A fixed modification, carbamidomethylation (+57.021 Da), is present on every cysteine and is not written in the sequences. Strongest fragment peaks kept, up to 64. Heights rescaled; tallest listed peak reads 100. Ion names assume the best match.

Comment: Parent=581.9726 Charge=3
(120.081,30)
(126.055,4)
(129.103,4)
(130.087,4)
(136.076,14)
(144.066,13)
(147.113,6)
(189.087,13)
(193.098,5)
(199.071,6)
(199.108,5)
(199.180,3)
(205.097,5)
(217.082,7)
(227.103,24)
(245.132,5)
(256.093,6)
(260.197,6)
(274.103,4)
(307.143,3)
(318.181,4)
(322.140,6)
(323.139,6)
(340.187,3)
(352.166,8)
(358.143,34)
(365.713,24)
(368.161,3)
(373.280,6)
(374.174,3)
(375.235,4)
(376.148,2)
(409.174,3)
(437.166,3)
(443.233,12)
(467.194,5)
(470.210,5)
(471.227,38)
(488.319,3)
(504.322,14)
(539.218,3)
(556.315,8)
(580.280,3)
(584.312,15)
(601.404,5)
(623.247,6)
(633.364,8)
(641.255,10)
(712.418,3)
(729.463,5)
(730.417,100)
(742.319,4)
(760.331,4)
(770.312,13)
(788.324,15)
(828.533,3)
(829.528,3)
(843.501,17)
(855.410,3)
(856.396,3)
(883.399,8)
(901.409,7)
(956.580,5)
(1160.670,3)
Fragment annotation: y(1) at 147.113; y(2) at 260.197; y(3) at 373.280; y(4) at 504.322; y(5) at 633.364; y(6) at 730.417; y(6)++ at 365.713; y(7) at 843.501; y(8) at 956.580; y(10) at 1160.670; b(2) at 217.082; b(3) at 274.103; b(4) at 437.166; b(6) at 641.255; b(7) at 788.324; b(8) at 901.409; y(1)-H2O at 129.103; y(1)-NH3 at 130.087; b(2)-H2O at 199.071; b(3)-H2O at 256.093; b(6)-H2O at 623.247; b(7)-H2O at 770.312; b(8)-H2O at 883.399; a(2) at 189.087; a(4) at 409.174; a(7) at 760.331; PE-CO internal at 199.108; FG internal at 205.097; PE internal at 227.103; ML internal at 245.132; GFL internal at 318.181; TGY internal at 322.140; LPE internal at 340.187; FGF internal at 352.166; PEM internal at 358.143; GYF internal at 368.161; EML internal at 374.174; LPEM internal at 471.227; PEMLI internal at 584.312; imm. F at 120.081; imm. Y at 136.076
Suggested sequence: DTGYFGFLLPEMLIK, 99%
Calculated monoisotopic mass: 1742.8953 Da; Precursor error: +0.4 ppm; Cleavages seen: 13 of 14; From protein: Carboxypeptidase A6 (CPA6, Q8N4T0); Position in protein: 401-415; Species: Homo sapiens

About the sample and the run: Sample origin: Homo sapiens. The digesting enzyme was trypsin. The method of fragmentation was HCD.